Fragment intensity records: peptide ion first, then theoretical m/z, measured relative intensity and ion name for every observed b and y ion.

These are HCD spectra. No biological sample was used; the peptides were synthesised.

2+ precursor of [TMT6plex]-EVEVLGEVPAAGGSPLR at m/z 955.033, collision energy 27
175.119 22 y1
359.213 91 b1
385.256 16 y3
458.281 66 b2
472.288 4 y4
529.309 5 y5
586.331 19 y6
587.324 100 b3
657.368 7 y7
686.392 92 b4
728.405 4 y8
799.476 82 b5
825.458 85 y9
856.498 17 b6
924.526 32 y10
985.540 39 b7
1053.569 8 y11
1084.609 43 b8
1110.590 45 y12
1223.674 25 y13
1322.743 11 y14
1323.736 12 b11
1550.854 5 y16

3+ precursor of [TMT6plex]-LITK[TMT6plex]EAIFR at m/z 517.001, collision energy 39
175.119 74 y1
322.187 5 y2
343.254 27 b1
435.271 4 y3
456.338 11 b2
457.826 19 b4 2+
496.808 4 y6 2+
506.309 24 y4
522.347 70 b5 2+
547.332 16 y7 2+
557.865 100 b6 2+
603.874 36 y8 2+
614.407 53 b7 2+
635.351 4 y5
687.942 23 b8 2+
1093.657 1 y7

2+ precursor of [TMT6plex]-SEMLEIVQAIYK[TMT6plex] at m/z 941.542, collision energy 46
317.202 26 b1
376.276 27 y1
446.245 88 b2
539.339 26 y2
577.285 70 b3
652.423 8 y3
690.369 46 b4
723.460 6 y4
819.412 100 b5
851.519 3 y5
932.496 27 b6
950.587 2 y6
1031.564 9 b7
1159.623 4 b8

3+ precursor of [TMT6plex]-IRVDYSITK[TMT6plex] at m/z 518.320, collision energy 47
250.181 34 b2 2+
299.716 3 b3 2+
343.254 19 b1
357.229 100 b4 2+
376.276 41 y1
438.761 5 b5 2+
477.323 65 y2
499.355 6 b2
538.819 3 b7 2+
589.343 2 b8 2+
590.407 15 y3
598.424 3 b3
677.440 13 y4
713.451 22 b4
840.503 9 y5
876.514 6 b5
955.530 2 y6
963.546 9 b6
1054.598 2 y7

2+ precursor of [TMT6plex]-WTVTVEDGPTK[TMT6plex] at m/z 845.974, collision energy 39
376.276 28 y1
416.250 41 b1
477.323 2 y2
517.297 43 b2
574.376 17 y3
616.366 24 b3
631.398 100 y4
717.413 26 b4
746.425 14 y5
816.482 9 b5
875.467 13 y6
945.524 7 b6
974.536 7 y7
1060.551 18 b7
1075.583 7 y8
1117.573 3 b8
1174.652 3 y9
1275.699 4 y10

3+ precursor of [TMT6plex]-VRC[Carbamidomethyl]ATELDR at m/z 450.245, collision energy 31
175.119 74 y1
243.174 10 b2 2+
290.146 4 y2
317.164 1 y5 2+
323.189 4 b3 2+
329.239 3 b1
403.230 15 y3
409.231 6 b5 2+
473.753 31 b6 2+
485.340 2 b2
510.748 2 y8 2+
530.295 15 b7 2+
532.273 16 y4
587.808 100 b8 2+
633.320 16 y5
704.357 9 y6
864.388 5 y7
946.498 3 b6
1020.489 2 y8

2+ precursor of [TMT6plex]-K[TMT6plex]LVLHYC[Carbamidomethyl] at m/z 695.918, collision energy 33
179.048 28 y1
342.112 19 y2
456.836 42 b4 2+
479.171 20 y3
525.365 100 b5 2+
587.428 10 b1
592.255 4 y4
606.897 27 b6 2+
691.323 2 y5
700.512 9 b2
799.581 16 b3
804.407 2 y6
912.665 20 b4
1049.724 5 b5

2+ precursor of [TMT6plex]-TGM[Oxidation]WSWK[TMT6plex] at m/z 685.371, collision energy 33
331.218 63 b1
376.276 92 y1
388.239 36 b2
535.275 26 b3
562.355 67 y2
649.387 100 y3
721.354 13 b4
808.386 16 b5
835.466 50 y4
994.465 10 b6
1039.523 12 y6

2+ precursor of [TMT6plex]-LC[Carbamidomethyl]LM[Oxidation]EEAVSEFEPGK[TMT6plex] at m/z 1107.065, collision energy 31
343.254 12 b1
376.276 8 y1
433.297 3 y2
503.285 12 b2
530.350 100 y3
616.369 10 b3
659.393 12 y4
763.404 5 b4
806.461 14 y5
892.447 5 b5
935.504 9 y6
1021.490 11 b6
1022.536 39 y7
1092.527 12 b7
1121.604 13 y8
1191.595 18 b8
1192.641 19 y9
1278.627 3 b9
1321.684 9 y10
1407.670 5 b10
1450.726 7 y11
1554.738 5 b11
1683.781 14 b12

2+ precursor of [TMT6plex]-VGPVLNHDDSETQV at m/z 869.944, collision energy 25
246.145 15 y2
329.239 26 b1
347.193 17 y3
386.260 10 b2
473.787 6 b7 2+
531.301 20 b8 2+
563.267 4 y5
582.381 18 b4
588.814 38 b9 2+
632.330 23 b10 2+
678.294 3 y6
695.465 21 b5
696.852 83 b11 2+
747.375 74 b12 2+
809.508 28 b6
811.405 100 b13 2+
930.380 10 y8
946.567 18 b7
1044.423 7 y9
1061.594 9 b8
1157.507 4 y10
1176.621 9 b9
1263.653 3 b10
1392.696 11 b11
1410.650 5 y13
1493.743 4 b12

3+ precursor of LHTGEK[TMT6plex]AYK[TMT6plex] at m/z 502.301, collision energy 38
251.150 49 b2
352.198 5 b3
376.276 9 y1
484.321 7 y4 2+
539.339 5 y2
548.842 5 y5 2+
577.353 40 y6 2+
610.376 5 y3
627.877 100 y7 2+
696.406 2 y8 2+

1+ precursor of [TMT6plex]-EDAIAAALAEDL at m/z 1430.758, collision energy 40
359.213 13 b1
474.240 100 b2
545.277 66 b3
658.361 40 b4
729.398 41 b5
800.435 22 b6
871.472 8 b7
984.556 1 b8

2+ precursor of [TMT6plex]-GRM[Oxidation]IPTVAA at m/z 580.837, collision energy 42
161.092 100 y2
260.160 12 y3
287.192 7 b1
352.210 10 b4 2+
400.736 10 b5 2+
443.293 24 b2
451.260 60 b6 2+
458.261 31 y5
500.794 19 b7 2+
536.313 7 b8 2+
571.345 7 y6
590.328 5 b3
901.513 12 b6
1000.581 2 b7